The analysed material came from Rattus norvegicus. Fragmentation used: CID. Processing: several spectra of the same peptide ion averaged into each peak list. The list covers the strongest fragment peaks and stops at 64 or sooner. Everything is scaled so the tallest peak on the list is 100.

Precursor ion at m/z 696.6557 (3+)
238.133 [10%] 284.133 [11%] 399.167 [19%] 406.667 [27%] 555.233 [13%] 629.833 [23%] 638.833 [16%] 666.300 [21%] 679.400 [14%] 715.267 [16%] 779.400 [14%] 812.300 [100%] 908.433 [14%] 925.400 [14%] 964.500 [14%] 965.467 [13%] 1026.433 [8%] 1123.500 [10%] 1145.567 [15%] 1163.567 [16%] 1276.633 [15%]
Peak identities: 555.233 [y4]; 715.267 [y5]; 812.300 [y6]; 406.667 [y6(2+)]; 925.400 [y7]; 1026.433 [y8]; 1123.500 [y9]; 399.167 [b4]; 666.300 [b7]; 779.400 [b8]; 908.433 [b9]; 965.467 [b10]; 1163.567 [b12]; 1276.633 [b13]; 1145.567 [b12-H2O]
Ranked matches:
1. DPGEPAVLEGPTLPC(+57.02)C(+57.02)YGR	very high, 98%
Modifications: carbamidomethylation on C15 and carbamidomethylation on C16
Molecular formula: C89H138N24O30S2
Calculated monoisotopic mass: 2086.9452 Da
Intensity explained: 78%
Residues the ladder does not order: D1-E4, P5-V7, C16-R19